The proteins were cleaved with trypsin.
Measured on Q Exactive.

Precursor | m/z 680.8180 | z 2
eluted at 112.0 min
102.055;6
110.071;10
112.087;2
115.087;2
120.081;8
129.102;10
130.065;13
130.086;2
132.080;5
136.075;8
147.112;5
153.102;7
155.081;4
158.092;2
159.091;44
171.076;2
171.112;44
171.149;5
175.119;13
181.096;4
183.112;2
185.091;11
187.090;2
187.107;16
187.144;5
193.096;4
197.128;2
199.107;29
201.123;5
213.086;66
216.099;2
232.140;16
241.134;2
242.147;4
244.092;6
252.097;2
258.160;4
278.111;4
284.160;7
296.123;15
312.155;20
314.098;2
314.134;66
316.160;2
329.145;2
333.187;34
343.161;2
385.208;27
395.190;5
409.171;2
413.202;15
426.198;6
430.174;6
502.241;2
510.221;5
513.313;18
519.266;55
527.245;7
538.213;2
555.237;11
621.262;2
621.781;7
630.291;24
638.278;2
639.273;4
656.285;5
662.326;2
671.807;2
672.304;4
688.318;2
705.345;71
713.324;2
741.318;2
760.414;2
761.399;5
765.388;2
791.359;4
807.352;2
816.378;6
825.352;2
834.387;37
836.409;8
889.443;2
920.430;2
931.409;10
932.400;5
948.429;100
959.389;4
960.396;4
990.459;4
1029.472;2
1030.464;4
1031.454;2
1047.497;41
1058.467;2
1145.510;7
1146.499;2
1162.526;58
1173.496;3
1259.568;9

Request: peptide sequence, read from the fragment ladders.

Since the precursor at m/z 680.8180 has charge 2+, its neutral mass is 1359.621 Da.

The y ions, taken from the C-terminus, build up from water plus a proton (19.018):
y1 175.119: +156.101 = R
y2 232.140: +57.021 = G
y3 333.187: +101.047 = T
y4 519.266: +186.079 = W
y5 705.345: +186.079 = W
y6 834.387: +129.042 = E
y7 948.429: +114.042 = N
y8 1047.497: +99.068 = V
y9 1162.526: +115.029 = D
y10 1259.568: +97.042 = P
MH+ minus the last y ion: 101.06 = T

b ions read from the N-terminal end; the starting point is a proton (1.007):
b2 199.107: +198.100 = a gap, perhaps P + T
b3 314.134: +115.027 = D
b4 413.202: +99.068 = V
b5 527.245: +114.043 = N
b6 656.285: +129.040 = E

The matched peptide reads TPDVNEWWTGR and has a calculated mass of 1359.621 Da.

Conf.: almost certain
Identified fragments:
| m/z | ion |
|---|---|
| 102.055 | immonium E |
| 112.087 | immonium R-NH3 |
| 158.092 | y1-NH3 |
| 159.091 | immonium W |
| 171.112 | a2 |
| 175.119 | y1 |
| 181.096 | b2-H2O |
| 185.091 | int(PD-CO) |
| 199.107 | b2 |
| 213.086 | int(PD) |
| 216.099 | int(NE-CO) |
| 232.140 | y2 |
| 244.092 | int(NE) |
| 296.123 | b3-H2O |
| 312.155 | int(PDV) |
| 314.134 | b3 |
| 316.160 | y3-NH3 |
| 329.145 | int(DVN) |
| 333.187 | y3 |
| 343.161 | int(VNE) |
| 385.208 | a4 |
| 395.190 | b4-H2O |
| 413.202 | b4 |
| 426.198 | int(PDVN) |
| 430.174 | int(NEW) |
| 502.241 | y4-NH3 |
| 510.221 | b5-NH3 |
| 519.266 | y4 |
| 527.245 | b5 |
| 555.237 | int(PDVNE) |
| 621.781 | y10-NH3 2+ |
| 630.291 | y10 2+ |
| 638.278 | b6-H2O |
| 656.285 | b6 |
| 671.807 | parent-H2O 2+ |
| 672.304 | parent-NH3 2+ |
| 688.318 | y5-NH3 |
| 705.345 | y5 |
| 741.318 | int(PDVNEW) |
| 816.378 | y6-H2O |
| 834.387 | y6 |
| 931.409 | y7-NH3 |
| 948.429 | y7 |
| 1030.464 | y8-NH3 |
| 1047.497 | y8 |
| 1162.526 | y9 |
| 1259.568 | y10 |